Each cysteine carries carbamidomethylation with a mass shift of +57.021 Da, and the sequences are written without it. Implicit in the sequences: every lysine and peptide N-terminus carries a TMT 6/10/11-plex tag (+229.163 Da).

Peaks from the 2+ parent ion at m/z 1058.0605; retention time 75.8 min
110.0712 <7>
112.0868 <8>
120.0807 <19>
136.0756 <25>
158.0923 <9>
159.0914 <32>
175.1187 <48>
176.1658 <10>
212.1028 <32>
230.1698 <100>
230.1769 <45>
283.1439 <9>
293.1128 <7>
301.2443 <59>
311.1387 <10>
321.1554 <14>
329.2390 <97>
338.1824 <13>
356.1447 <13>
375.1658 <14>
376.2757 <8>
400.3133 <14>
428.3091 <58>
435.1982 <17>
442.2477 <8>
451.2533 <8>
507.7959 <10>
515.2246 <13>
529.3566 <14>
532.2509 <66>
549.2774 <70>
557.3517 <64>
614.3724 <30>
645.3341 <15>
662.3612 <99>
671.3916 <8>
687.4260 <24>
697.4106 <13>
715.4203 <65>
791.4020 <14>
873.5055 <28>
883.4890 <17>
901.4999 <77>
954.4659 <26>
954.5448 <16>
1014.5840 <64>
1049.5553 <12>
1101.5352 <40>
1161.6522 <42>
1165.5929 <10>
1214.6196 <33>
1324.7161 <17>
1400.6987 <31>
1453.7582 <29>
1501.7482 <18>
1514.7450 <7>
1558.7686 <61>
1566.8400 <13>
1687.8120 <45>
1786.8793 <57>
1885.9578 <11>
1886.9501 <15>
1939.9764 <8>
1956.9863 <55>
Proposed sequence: VVEGTWIFYELPNYR
Confidence in the match: firm, 99%
Also possible: none in contention
PTMs: only the fixed ones
Formula: C99[13C]4H148N21[15N]O26
Calculated monoisotopic mass: 2114.1040 Da
Mass error: +1.2 ppm
Share of listed intensity explained: 87%
Bond coverage: 13 of 14
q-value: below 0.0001
From protein: Gamma-crystallin S (Crygs, O35486)
Observed mass: 2114.106 Da
Order not shown by the fragments: P12-N13
Peak annotations: 230.1698 is tag ion, 662.3612 is y5, 329.2390 is b1, 901.4999 is b6, 549.2774 is y4, 532.2509 is y4-NH3, 715.4203 is b5, 1014.5840 is b7, 557.3517 is b3, 1558.7686 is y12, 301.2443 is a1, 428.3091 is b2, 1786.8793 is y14, 175.1187 is y1, 1687.8120 is y13, 1161.6522 is b8, 1101.5352 is y8, 1214.6196 is y9, 212.1028 is internal-PN, 159.0914 is W immonium, 1400.6987 is y10, 614.3724 is b4, 1453.7582 is b10, 873.5055 is a6, 954.4659 is y7, 136.0756 is Y immonium, 687.4260 is a5, 120.0807 is F immonium, 1501.7482 is y11, 435.1982 is y3-NH3, 883.4890 is b6-H2O, 1324.7161 is b9, 645.3341 is y5-NH3, 400.3133 is a2, 791.4020 is y6, 321.1554 is y2-NH3, 529.3566 is a3, 375.1658 is internal-PNY, 697.4106 is b5-H2O, 338.1824 is y2, 1566.8400 is b11, 1049.5553 is parent-NH3++, 311.1387 is internal-FY, 283.1439 is internal-FY-CO, 158.0923 is y1-NH3, 112.0868 is R-NH3 immonium, 293.1128 is internal-YE

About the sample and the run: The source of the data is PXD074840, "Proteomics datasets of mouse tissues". Sample: Mus musculus. Tissue-resolved proteome and N-glycoproteome atlas of adult male and female C57BL/6N mice across many tissues. Each tissue was analysed as a TMT 11-plex set of five males and five females plus a pooled reference. Experimental condition: strain: C57BL/6N; sex: male and female mixed in TMT set. Proteolysis was carried out with trypsin. The instrument was Orbitrap Exploris 240, and the fragmentation method was HCD.